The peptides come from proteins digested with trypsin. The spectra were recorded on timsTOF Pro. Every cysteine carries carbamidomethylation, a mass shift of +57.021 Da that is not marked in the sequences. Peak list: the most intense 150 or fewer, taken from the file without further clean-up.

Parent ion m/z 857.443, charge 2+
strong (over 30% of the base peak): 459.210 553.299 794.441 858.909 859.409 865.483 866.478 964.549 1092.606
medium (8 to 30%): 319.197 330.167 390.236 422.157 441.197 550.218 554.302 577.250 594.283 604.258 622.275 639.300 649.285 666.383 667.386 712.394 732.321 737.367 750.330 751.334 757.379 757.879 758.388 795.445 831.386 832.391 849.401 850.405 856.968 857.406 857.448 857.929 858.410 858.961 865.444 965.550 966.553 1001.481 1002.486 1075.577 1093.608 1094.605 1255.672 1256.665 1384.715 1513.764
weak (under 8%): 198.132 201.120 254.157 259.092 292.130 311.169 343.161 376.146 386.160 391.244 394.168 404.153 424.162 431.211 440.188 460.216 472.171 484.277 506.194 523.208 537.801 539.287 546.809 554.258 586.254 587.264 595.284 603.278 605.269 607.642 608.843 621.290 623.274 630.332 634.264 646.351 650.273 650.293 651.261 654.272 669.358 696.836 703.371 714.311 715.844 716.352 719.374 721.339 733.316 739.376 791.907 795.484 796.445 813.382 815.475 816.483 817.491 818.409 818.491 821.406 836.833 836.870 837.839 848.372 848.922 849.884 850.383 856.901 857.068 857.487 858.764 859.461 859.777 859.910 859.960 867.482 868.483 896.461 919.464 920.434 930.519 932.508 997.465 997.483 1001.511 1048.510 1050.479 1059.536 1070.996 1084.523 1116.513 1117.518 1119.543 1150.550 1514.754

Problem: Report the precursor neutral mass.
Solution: That works out to 1712.871 Da: (m/z − 1.00728) × 2.

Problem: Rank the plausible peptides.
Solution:
- TVEEYQVAQLYATAK: 0.99

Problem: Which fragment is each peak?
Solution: 201.120 b2 | 259.092 internal EE | 292.130 internal YQ | 319.197 y3 | 330.167 b3 | 390.236 y4 | 422.157 internal EEY | 441.197 b4-H2O | 459.210 b4 | 460.216 b4 iso1 | 537.801 y10-H2O++ | 546.809 y10++ | 550.218 internal EEYQ | 553.299 y5 | 554.302 y5 iso1 | 604.258 b5-H2O | 622.275 b5 | 623.274 b5 iso1 | 666.383 y6 | 667.386 y6 iso1 | 732.321 b6-H2O | 733.316 b6-NH3 | 750.330 b6 | 751.334 b6 iso1 | 757.379 y13++ | 757.879 y13++ iso1 | 758.388 y13++ iso2 | 794.441 y7 | 795.445 y7 iso1 | 796.445 y7 iso2 | 821.406 a7 | 831.386 b7-H2O | 848.922 precursor-NH3++ | 849.401 b7 | 850.405 b7 iso1 | 865.483 y8 | 866.478 y8 iso1 | 867.482 y8 iso2 | 868.483 y8 iso3 | 920.434 b8 | 964.549 y9 | 965.550 y9 iso1 | 966.553 y9 iso2 | 1048.510 b9 | 1075.577 y10-NH3 | 1092.606 y10 | 1093.608 y10 iso1 | 1094.605 y10 iso2 | 1255.672 y11 | 1256.665 y11 iso1 | 1384.715 y12 | 1513.764 y13

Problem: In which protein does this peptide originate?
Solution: Phosphatidylinositol transfer protein N-terminal domain-containing protein (EDS130_LOCUS32738, A0A815GNU0, Adineta ricciae), residues 13 to 27 (shared; other genes: 8).